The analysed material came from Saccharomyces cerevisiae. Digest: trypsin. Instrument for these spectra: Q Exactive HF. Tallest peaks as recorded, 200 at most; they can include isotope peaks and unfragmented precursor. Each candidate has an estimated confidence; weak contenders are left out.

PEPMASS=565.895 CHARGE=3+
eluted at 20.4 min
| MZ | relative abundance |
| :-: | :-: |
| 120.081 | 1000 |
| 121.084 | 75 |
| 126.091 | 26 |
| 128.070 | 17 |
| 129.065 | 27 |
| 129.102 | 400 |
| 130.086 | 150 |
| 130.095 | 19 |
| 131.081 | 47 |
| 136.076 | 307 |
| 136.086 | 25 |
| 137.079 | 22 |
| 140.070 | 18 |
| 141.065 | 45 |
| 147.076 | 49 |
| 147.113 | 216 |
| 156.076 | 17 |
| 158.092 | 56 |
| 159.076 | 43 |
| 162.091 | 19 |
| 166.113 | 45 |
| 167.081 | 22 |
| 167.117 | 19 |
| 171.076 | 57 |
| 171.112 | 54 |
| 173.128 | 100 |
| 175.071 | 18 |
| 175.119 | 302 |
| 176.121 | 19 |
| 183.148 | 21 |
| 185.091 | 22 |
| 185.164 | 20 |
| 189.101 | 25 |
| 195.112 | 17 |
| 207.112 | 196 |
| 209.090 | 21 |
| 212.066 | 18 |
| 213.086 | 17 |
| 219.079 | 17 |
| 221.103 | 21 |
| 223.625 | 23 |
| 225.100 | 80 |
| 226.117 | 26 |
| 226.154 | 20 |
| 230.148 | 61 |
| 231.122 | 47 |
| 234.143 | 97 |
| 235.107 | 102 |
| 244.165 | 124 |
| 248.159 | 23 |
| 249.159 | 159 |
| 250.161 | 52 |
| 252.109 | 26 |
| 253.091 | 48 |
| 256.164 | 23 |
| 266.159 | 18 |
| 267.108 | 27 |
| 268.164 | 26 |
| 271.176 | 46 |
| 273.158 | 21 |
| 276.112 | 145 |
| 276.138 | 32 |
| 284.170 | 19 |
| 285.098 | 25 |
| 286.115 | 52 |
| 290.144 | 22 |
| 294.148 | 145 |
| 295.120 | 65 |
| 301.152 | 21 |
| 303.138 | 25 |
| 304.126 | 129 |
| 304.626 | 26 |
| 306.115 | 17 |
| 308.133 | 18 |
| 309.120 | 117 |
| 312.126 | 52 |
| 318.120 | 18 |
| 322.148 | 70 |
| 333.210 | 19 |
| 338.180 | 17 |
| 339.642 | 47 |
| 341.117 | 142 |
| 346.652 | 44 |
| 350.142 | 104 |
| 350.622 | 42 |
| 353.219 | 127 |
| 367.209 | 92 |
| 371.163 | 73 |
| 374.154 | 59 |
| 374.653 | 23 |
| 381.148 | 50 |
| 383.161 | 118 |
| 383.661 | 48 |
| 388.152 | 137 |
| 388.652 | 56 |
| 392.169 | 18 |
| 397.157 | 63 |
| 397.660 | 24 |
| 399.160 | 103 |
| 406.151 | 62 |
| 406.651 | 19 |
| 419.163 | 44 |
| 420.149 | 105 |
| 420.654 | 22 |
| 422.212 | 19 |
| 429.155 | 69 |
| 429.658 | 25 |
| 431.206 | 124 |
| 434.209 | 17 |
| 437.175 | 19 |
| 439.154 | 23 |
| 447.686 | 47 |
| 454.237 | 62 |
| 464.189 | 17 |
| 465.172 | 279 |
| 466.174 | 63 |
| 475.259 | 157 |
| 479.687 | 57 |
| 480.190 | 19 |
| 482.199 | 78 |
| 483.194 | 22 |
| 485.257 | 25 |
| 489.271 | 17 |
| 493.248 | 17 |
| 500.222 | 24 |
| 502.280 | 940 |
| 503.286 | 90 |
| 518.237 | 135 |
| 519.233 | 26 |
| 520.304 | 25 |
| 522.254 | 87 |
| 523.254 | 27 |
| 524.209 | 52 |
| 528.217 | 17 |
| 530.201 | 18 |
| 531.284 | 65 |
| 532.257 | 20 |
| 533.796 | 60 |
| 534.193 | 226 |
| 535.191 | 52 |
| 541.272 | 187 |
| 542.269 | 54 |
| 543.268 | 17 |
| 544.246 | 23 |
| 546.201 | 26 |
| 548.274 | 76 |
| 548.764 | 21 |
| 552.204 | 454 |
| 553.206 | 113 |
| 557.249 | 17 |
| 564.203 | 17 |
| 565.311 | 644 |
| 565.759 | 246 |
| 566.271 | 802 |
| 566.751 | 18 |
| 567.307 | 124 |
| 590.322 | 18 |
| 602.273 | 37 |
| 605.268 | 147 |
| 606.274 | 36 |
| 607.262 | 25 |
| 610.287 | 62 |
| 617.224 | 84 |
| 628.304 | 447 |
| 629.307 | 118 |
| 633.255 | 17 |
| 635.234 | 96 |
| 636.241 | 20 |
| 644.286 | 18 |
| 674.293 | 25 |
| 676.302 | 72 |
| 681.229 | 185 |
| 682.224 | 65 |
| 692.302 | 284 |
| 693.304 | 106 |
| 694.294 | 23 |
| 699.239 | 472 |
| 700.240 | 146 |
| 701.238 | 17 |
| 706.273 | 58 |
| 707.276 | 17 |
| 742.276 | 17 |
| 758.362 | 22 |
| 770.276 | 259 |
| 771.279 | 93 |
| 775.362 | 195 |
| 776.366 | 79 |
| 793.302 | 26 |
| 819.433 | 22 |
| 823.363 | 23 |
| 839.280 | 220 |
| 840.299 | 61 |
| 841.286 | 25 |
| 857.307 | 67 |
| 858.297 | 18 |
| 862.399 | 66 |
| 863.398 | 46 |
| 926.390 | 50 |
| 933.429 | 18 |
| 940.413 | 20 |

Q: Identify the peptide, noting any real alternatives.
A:
  [Gln->pyro-Glu]-QTHDSM[Oxidation]ASFSSSHM[Oxidation]K	very strong

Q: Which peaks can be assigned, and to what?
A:
- immonium F, 120.081
- immonium F M+1, 121.084
- y1-H2O, 129.102
- y1-NH3, 130.086
- y1, 147.113
- a2, 185.091
- b2, 213.086
- y2-CH4SO, 230.148
- y2-H2O, 276.138
- y2, 294.148
- y5++, 303.138
- a3, 322.148
- b6-H2O++, 341.117
- y6++, 346.652
- b3, 350.142
- y3-CH4SO, 367.209
- internal-SSSH, 399.160
- b8-H2O++, 420.149
- b8-H2O++ M+1, 420.654
- b8++, 429.155
- b8++ M+1, 429.658
- y3, 431.206
- a4, 437.175
- y4-CH4SO, 454.237
- b4, 465.172
- b4 M+1, 466.174
- y4-H2O, 500.222
- y4, 518.237
- a5, 524.209
- b5-H2O, 534.193
- y5-CH4SO, 541.272
- b10++, 546.201
- b5, 552.204
- b5 M+1, 553.206
- y5, 605.268
- y5 M+1, 606.274
- y6-CH4SO, 628.304
- y6-CH4SO M+1, 629.307
- y6-H2O, 674.293
- b6-H2O, 681.229
- y6, 692.302
- y6 M+1, 693.304
- b6, 699.239
- b6 M+1, 700.240
- b6 M+2, 701.238
- b7-CH4SO, 706.273
- b7-CH4SO M+1, 707.276
- a7, 742.276
- b7, 770.276
- b7 M+1, 771.279
- b8, 857.307
- y8-CH4SO, 862.399
- y8-CH4SO M+1, 863.398
- y8, 926.390

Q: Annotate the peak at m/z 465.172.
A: For m/z 465.172, the assignment is b4: the first 4 residues (QTHD), charge 1+.

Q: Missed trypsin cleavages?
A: Missed sites: 0.